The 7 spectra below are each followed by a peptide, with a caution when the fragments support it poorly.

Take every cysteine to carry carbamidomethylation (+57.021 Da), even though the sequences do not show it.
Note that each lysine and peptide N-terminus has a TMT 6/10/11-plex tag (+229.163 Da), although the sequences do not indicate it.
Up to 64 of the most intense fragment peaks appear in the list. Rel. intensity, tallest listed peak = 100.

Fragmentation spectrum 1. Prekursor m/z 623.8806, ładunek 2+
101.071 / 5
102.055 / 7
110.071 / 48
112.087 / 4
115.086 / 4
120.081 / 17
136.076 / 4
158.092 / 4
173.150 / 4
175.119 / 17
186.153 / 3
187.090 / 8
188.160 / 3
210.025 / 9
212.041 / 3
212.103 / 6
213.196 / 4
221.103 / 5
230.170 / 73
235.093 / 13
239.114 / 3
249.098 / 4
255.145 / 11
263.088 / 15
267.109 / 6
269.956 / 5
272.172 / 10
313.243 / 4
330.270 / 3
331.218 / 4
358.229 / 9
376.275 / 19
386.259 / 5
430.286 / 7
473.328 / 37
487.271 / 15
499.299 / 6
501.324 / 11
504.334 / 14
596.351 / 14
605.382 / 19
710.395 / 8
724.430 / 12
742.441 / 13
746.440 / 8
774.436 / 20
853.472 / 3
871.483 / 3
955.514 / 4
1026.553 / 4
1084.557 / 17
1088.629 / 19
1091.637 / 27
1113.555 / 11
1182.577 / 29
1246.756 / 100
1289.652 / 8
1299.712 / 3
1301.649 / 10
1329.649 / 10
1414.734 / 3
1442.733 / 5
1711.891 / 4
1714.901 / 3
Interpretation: not identified

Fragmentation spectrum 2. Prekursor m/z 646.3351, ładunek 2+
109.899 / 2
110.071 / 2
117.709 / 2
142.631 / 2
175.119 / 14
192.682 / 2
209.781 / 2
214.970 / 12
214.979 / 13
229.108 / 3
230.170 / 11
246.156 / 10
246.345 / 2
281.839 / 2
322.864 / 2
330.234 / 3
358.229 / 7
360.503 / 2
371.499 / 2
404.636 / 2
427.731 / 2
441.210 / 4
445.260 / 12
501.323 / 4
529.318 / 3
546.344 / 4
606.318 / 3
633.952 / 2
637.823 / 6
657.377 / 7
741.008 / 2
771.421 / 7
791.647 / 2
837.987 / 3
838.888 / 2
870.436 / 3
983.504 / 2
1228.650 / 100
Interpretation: none found

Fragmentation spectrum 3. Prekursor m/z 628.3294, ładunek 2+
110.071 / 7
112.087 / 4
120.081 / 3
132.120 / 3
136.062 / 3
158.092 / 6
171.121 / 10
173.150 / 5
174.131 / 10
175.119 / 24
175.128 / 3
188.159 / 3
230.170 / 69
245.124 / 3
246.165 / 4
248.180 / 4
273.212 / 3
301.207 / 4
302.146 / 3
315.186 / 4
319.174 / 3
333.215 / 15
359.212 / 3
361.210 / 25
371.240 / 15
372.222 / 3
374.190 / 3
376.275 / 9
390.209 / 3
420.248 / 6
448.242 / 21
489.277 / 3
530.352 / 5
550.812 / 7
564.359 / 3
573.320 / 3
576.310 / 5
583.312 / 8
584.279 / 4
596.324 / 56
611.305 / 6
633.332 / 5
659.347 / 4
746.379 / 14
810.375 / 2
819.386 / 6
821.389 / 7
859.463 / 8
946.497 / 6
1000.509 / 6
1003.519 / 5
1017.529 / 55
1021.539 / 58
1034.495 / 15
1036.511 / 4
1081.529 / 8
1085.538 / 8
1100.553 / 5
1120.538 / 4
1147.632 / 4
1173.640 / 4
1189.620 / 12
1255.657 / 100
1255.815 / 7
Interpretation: unknown

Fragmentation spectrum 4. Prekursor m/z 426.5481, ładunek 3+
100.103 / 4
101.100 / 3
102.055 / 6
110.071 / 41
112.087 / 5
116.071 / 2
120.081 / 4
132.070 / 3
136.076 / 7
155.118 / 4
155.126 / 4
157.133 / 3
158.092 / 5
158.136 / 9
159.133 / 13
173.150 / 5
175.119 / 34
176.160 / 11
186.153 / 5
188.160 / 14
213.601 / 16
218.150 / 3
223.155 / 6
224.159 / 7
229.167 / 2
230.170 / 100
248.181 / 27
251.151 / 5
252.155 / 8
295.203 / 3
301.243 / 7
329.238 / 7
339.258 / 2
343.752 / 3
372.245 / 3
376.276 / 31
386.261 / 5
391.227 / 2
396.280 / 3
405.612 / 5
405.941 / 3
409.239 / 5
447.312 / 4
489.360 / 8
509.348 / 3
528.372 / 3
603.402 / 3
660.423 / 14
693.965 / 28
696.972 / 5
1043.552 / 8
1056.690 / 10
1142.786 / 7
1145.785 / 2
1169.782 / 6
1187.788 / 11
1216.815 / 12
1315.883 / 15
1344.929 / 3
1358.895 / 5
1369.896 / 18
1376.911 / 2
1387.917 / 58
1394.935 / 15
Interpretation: not identified

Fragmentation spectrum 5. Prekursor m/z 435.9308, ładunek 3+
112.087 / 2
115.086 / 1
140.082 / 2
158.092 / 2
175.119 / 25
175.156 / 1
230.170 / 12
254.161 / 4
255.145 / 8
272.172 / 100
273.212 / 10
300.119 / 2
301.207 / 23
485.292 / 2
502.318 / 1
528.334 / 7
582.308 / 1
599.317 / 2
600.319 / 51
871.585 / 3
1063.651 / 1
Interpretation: no confident match

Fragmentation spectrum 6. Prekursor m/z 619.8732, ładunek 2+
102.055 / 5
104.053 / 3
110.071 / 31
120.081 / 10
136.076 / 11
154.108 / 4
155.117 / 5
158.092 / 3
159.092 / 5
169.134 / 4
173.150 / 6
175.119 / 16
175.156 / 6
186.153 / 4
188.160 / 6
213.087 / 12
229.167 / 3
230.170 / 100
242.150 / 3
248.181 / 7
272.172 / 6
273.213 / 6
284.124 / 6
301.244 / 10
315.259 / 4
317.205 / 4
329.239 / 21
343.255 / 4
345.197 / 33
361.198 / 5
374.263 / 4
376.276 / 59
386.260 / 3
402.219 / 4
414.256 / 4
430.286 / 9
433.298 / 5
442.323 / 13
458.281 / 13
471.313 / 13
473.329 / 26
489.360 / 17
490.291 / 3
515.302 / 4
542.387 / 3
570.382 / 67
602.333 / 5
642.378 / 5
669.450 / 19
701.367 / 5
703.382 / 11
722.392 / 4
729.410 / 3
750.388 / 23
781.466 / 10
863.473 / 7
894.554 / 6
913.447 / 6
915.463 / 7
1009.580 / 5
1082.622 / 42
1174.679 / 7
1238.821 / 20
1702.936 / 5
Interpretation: none found

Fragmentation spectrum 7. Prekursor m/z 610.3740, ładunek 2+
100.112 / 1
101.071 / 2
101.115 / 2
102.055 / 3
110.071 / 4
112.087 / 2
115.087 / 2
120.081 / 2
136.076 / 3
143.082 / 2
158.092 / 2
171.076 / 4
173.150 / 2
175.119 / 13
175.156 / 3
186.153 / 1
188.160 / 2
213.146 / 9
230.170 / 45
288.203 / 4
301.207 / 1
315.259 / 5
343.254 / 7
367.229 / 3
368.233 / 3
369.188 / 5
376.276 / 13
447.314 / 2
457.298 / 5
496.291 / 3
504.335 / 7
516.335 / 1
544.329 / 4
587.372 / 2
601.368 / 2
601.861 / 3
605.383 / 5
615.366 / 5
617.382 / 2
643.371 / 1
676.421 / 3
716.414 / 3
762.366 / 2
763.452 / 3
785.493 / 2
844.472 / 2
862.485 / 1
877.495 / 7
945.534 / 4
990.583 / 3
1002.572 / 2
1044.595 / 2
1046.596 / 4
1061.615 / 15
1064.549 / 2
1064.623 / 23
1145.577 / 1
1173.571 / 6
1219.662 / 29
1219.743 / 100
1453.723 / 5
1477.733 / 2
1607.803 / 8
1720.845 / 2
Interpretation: LNSATQK - 90%
Organism: Homo sapiens
Identified fragments: 376.276 = y1; 504.335 = y2; 605.383 = y3; 676.421 = y4; 763.452 = y5; 877.495 = y6; 343.254 = b1; 457.298 = b2; 544.329 = b3; 615.366 = b4; 716.414 = b5; 844.472 = b6; 587.372 = y3-H2O; 315.259 = a1; 516.335 = a3; 601.368 = p-H2O^2; 601.861 = p-NH3^2; 1219.743 = p; 101.071 = Q immonium; 230.170 = intact tag

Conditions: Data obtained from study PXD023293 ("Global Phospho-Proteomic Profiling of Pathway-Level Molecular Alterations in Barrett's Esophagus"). Species sampled: Homo sapiens. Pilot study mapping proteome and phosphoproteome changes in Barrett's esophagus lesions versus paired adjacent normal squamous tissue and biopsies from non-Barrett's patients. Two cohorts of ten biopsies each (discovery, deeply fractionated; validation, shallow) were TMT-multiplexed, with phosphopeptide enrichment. Proteins were subjected to digestion with trypsin. Instrument: Q Exactive HF-X. The software merged each recognised isotope cluster into one peak at charge 1.